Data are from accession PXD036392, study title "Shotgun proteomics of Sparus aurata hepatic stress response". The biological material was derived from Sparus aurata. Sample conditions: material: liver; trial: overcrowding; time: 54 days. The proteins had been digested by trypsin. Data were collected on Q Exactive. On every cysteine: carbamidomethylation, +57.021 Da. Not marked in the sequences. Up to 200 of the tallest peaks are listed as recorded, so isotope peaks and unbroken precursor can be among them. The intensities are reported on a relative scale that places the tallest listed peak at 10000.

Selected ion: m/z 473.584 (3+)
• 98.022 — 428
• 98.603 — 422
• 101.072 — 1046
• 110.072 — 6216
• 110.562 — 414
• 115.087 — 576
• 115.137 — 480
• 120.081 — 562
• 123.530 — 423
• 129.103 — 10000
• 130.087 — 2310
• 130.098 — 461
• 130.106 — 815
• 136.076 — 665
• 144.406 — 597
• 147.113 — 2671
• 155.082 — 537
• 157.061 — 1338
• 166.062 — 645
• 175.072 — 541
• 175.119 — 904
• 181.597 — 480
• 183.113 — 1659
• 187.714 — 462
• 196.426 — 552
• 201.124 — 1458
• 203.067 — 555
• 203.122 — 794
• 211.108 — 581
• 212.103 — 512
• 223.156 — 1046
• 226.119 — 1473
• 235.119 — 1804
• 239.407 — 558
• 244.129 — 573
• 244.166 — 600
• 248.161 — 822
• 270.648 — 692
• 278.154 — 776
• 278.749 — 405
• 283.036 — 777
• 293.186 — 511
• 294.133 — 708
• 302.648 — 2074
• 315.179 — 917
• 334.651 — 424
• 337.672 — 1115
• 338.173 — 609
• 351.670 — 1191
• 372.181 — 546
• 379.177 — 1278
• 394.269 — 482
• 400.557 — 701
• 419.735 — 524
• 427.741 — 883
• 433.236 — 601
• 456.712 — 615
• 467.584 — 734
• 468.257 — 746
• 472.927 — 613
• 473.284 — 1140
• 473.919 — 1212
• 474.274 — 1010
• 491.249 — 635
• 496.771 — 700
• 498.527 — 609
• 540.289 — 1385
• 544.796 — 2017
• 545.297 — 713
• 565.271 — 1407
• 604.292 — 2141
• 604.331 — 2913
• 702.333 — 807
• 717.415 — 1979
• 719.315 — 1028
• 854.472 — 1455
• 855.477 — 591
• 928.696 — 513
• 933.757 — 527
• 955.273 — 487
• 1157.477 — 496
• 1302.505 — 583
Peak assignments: 110.072 (imm. H), 129.103 (y1-H2O+), 130.087 (y1-NH3+), 130.106 (y1-H2O+ isotope), 147.113 (y1+), 175.072 (a2+), 203.067 (b2+), 248.161 (y2+), 351.670 (b6++), 372.181 (int. PHH), 427.741 (y7++), 467.584 (precursor-H2O+++), 491.249 (y4+), 544.796 (y9++), 545.297 (y9++ isotope), 565.271 (b5+), 604.331 (y5+), 702.333 (b6+), 717.415 (y6+), 854.472 (y7+), 855.477 (y7+ isotope)
Proposed peptide: SDKPHHILENTK
Posterior probability: 99%
Other candidates: nothing close
Molecular formula: C61H99N19O20
Calculated monoisotopic mass: 1417.7314 Da
Intensity explained: 45%
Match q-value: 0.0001
Protein match: alcohol dehydrogenase (NADP(+)) (zgc:56622, A0A671UPM2)
Observed mass: 1417.730 Da